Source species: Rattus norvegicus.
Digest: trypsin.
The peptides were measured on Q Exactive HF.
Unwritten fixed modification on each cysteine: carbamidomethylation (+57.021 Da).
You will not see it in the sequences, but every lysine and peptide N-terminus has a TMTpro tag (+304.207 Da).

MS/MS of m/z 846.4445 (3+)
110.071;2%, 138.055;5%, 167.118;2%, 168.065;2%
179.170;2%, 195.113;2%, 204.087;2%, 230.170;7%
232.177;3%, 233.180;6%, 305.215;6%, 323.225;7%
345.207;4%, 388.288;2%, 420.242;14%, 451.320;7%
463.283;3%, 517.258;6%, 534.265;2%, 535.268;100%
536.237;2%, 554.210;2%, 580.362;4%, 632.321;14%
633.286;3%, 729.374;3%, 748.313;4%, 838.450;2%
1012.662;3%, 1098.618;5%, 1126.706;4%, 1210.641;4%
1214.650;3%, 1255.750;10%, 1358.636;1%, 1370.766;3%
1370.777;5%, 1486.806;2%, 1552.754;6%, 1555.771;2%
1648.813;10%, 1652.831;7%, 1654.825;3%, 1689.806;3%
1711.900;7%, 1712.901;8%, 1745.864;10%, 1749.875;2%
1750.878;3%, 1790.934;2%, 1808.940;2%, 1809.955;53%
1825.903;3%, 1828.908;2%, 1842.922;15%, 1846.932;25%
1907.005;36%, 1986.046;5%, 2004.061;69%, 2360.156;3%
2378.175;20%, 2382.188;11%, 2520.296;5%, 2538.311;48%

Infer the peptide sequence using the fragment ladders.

Given a precursor m/z of 846.4445 and a charge of 3+, the neutral mass equals 2536.312 Da.

From a start of water plus a proton (19.018), the y ions read from the C-terminal end:
y1 451.320: +432.302 = K(+304.21)
y2 580.362: +129.042 = E
y3 1012.662: +432.300 = K(+304.21)
y4 1126.706: +114.044 = N
y5 1255.750: +129.044 = E
y6 1370.777: +115.027 = D
y? 1711.900: +341.123 = a gap, left open
y? 1808.940: +97.040 = P
Subtract the last y ion from the whole peptide (MH+): 728.38 = a gap, left open

b series, read from the N-terminus, beginning at a proton (1.007):
b1 420.242: +419.235 = D with the terminal +304.21
b2 535.268: +115.026 = D
b3 632.321: +97.053 = P
b4 729.374: +97.053 = P

These singly charged ions give only part of the sequence: DDPPP[gap 341.123]DENKEK.

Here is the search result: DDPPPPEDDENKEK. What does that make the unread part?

Gap 341.123 -> PED (341.122)
Calculated mass 2536.311 Da; observed 2536.312 Da.

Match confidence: firm
Fragment ions:
  535.268 b2
  420.242 b1
  632.321 b3
  1255.750 y5
  1712.901 y9 isotope
  451.320 y1
  1711.900 y9
  305.215 cleaved tag
  517.258 b2-H2O
  1986.046 y12-NH3
  1370.777 y6
  580.362 y2
  1126.706 y4
  1012.662 y3
  729.374 b4
  633.286 internal-PPPPED
  1790.934 y10-H2O
  554.210 internal-PPEDD
  1808.940 y10
  536.237 internal-PPPED